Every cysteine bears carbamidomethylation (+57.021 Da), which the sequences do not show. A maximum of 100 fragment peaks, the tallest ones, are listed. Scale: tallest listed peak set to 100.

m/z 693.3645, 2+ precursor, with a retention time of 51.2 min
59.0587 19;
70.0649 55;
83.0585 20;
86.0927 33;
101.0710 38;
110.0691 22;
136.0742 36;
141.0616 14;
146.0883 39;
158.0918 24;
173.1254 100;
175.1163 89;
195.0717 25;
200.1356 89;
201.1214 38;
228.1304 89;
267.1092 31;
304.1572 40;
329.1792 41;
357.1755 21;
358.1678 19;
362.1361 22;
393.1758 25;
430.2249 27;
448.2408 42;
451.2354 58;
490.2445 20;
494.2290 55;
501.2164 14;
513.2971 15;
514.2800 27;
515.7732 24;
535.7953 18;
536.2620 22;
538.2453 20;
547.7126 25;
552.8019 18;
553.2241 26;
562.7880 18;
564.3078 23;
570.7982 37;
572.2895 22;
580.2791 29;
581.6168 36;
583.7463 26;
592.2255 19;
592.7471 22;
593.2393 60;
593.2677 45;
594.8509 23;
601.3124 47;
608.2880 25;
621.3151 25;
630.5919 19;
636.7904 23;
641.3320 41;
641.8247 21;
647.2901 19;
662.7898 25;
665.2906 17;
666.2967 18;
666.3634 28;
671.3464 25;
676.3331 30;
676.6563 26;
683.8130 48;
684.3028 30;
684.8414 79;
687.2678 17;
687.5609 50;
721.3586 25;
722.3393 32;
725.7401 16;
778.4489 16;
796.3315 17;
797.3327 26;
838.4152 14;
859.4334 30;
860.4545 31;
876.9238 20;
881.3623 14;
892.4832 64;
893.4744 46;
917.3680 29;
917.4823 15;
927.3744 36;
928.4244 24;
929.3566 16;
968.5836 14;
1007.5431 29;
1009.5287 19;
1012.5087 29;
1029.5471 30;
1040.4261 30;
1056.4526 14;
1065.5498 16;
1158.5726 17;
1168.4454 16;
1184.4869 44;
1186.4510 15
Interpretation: NLEHNITIFER (prob. 99%)
Modified residues: none
Molecular formula: C61H96N18O19
Mass error: +3.3 ppm
Explained intensity: 31%
Backbone bonds with an ion: 9 of 10
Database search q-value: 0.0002
Protein match: NADP-dependent oxidoreductase domain-containing protein (L484_021750, W9RWG0)
Residues: 266-276
Peak assignments:
175.1163 y1
304.1572 y2
451.2354 y3
564.3078 y4
778.4489 y6
892.4832 y7
1029.5471 y8
1158.5726 y9
228.1304 b2
357.1755 b3
494.2290 b4
608.2880 b5
721.3586 b6
158.0918 y1-NH3
1012.5087 y8-NH3
570.7982 y9-H2O^2+
917.4823 b8-H2O
1065.5498 b9-NH3
200.1356 a2
329.1792 a3
580.2791 a5
684.8414 parent-NH3^2+
110.0691 imm H

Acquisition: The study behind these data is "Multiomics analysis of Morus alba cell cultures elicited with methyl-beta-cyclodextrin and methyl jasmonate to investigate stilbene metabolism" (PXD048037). The sample is from Morus alba. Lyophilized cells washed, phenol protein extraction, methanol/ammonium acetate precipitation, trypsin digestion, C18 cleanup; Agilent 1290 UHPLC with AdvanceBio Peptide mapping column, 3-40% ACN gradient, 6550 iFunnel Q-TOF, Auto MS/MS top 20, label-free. Sample conditions: material: suspension culture cells; extract: total protein, phenol extraction, tryptic digest; time: 24 h. Digestion was done with trypsin. The measurements used 6550 iFunnel Q-TOF LC/MS as the mass spectrometer and CID for fragmentation.